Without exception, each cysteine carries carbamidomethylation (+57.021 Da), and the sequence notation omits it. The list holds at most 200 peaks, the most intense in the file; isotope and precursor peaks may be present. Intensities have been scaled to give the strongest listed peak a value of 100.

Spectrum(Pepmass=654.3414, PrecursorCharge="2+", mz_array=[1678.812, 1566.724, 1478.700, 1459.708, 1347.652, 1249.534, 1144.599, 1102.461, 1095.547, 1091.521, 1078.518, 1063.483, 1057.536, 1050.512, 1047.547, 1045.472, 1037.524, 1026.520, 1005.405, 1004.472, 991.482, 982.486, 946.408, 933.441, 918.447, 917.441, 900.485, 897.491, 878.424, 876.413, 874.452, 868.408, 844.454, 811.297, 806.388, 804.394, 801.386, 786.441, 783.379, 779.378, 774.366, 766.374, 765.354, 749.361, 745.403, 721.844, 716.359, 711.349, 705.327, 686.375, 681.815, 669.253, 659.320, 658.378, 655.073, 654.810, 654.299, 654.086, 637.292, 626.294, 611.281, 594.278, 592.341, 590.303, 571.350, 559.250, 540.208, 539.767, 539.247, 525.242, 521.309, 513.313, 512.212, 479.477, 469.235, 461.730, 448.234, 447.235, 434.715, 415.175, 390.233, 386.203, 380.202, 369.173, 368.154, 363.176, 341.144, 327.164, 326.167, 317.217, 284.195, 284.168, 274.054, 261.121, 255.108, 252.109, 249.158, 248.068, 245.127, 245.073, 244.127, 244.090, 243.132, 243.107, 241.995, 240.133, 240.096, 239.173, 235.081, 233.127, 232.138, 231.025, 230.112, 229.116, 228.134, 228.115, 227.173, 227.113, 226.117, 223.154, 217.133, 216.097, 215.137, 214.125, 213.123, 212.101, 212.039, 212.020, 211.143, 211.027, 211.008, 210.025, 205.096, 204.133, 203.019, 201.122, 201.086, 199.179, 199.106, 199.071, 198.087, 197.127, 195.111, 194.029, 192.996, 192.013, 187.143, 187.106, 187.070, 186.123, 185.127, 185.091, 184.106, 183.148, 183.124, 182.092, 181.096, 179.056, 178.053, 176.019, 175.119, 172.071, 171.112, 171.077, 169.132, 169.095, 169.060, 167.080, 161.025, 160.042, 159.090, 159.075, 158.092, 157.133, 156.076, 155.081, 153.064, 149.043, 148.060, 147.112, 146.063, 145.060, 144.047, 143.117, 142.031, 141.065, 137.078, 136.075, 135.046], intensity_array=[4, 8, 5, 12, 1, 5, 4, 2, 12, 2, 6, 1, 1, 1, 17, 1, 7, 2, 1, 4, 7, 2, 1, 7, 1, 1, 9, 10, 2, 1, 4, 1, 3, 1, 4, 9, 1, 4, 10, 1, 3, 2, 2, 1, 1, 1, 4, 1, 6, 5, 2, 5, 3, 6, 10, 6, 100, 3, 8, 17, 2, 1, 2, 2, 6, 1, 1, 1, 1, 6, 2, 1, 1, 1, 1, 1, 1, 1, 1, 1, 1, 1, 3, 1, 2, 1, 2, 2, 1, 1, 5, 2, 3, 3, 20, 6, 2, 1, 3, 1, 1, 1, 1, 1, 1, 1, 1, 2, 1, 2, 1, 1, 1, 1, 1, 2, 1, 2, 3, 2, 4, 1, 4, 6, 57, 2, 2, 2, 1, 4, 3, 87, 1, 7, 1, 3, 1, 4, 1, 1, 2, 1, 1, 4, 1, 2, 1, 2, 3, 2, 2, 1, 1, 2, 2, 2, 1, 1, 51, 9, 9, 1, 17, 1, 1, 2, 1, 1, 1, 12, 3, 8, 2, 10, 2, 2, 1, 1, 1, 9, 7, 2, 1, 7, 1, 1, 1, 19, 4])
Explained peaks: 175.12: y1 +R, 571.35: y5, 658.38: y6 +S, 786.44: y7 +Q, 900.49: y8 +N, 1047.55: y9 +F, 1144.60: y10 +P, 261.12: b2 +YP, 933.44: b8, 158.09: y1-NH3, 243.11: b2-H2O, 233.13: a2, 136.08: immonium Y, 137.08: immonium Y 13C
Best match: YPFNQSPVVTR
Confidence: 90%
Mods: none
Molecular formula: C60H90N16O17
Explained intensity: 10%
Backbone bonds with an ion: 8 of 10
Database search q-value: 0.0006
Protein match: Secreted Ly-6/uPAR-related protein 1 (SLURP1, P55000)
Residues: 61-71
Observed mass: 1306.668 Da
Termini: one end was not made by the enzyme
Order not shown by the fragments: P7-V8, V9-T10

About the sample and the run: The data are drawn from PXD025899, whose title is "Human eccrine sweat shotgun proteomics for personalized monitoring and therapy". organism=Homo sapiens. The sample: material: eccrine sweat; clinical group: healthy. Proteins were cut into peptides with trypsin. Acquisition instrument: Q Exactive Plus. Note that fragments of known charge are reported as if singly charged.